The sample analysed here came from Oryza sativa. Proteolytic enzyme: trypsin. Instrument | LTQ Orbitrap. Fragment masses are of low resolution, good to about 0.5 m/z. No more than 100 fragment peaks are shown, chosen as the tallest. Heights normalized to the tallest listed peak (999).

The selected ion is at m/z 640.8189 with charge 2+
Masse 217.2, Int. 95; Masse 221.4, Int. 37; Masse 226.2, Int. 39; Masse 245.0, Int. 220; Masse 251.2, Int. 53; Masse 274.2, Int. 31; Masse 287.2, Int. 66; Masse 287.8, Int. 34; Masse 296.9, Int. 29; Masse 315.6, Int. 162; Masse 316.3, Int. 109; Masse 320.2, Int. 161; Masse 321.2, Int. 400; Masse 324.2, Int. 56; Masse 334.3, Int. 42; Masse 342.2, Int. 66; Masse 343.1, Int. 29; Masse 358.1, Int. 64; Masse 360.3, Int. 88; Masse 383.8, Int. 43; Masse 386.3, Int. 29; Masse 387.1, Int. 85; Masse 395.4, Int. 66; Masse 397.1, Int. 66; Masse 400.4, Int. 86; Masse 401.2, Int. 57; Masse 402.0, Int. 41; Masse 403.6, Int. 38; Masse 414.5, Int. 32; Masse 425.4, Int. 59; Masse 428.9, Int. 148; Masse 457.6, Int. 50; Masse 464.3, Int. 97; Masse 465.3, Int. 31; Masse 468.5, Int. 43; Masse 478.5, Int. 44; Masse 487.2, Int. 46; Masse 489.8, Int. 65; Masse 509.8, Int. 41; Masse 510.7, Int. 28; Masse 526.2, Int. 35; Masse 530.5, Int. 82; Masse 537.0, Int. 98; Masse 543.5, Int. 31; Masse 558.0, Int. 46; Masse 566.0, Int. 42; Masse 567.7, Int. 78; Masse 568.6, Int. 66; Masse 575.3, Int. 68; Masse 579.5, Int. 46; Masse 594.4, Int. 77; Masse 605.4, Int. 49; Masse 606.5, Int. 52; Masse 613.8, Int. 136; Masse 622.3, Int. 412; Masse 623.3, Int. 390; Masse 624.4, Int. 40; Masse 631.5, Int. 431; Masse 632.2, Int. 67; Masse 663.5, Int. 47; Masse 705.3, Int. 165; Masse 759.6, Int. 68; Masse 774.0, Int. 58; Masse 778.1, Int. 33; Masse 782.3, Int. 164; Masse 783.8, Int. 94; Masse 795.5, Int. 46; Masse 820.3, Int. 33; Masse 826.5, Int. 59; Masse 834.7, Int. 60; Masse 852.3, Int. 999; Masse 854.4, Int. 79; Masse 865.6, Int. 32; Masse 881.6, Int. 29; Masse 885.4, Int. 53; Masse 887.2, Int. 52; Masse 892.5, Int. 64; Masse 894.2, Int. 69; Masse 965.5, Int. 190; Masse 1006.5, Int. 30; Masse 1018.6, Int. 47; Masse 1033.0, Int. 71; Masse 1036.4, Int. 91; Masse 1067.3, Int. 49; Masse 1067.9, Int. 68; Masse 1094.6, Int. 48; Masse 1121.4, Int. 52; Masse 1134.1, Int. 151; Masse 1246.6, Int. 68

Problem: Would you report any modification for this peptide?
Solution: None.

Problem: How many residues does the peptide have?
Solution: A total of 11 residues.

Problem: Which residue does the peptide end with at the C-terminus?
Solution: K (lysine).

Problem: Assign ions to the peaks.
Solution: a2 at 217.2; b2 at 245.0; b3 at 316.3; y3-H2O at 358.1; b4 at 428.9; precursor-H2O++ at 631.5; y6 at 705.3; y7 at 852.3; b8-H2O at 887.2; y8 at 965.5; y9-H2O at 1018.6; y9 at 1036.4

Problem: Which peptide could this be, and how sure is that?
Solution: DEAIFSEIQTK
P(correct): 0.99